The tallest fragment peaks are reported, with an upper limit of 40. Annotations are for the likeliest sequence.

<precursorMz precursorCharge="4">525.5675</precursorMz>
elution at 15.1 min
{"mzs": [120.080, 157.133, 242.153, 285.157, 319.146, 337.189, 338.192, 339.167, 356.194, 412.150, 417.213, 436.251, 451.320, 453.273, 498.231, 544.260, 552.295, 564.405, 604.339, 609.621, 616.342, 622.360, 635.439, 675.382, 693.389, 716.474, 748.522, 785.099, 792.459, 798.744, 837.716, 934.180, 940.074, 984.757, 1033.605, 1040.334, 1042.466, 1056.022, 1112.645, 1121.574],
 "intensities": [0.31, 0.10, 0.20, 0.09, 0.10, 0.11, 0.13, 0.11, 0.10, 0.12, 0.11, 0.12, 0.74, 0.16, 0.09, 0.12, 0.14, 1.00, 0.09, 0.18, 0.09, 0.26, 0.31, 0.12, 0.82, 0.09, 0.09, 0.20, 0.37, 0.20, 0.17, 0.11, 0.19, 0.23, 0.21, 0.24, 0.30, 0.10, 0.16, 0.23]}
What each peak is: 451.32 is y_1; 564.41 is y_2; 635.44 is y_3; 748.52 is y_4; 436.25 is b_1; 622.36 is b_3; 693.39 is b_4; 792.46 is b_5; 1033.61 is b_7; 604.34 is b_3-H2O; 675.38 is b_4-H2O; 285.16 is internal GNI; 356.19 is internal GNIA; 120.08 is immonium F
Ranking: {"[TMTpro]-MVSAVLQFGNIALK[TMTpro]": "99%"}
Monoisotopic mass: 2098.2470 Da | Mass error: -2.9 ppm | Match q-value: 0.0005 | From protein: Myosin-14 (MYH14, Q7Z406) | Organism: Homo sapiens | Order not fixed by the main ion series: V2-S3, L6-Q7, F8-N10

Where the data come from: The biological source of the sample is Homo sapiens. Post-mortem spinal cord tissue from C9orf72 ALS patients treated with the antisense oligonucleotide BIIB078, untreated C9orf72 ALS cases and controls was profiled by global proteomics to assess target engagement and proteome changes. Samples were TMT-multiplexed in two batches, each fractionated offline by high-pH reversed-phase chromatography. Conditions of this sample: run type: fraction series; material: spinal cord tissue; extract: high-pH reversed-phase peptide fraction; fraction: 60. The proteins were cleaved with trypsin. MS instrument: Orbitrap Astral | fragmentation: HCD.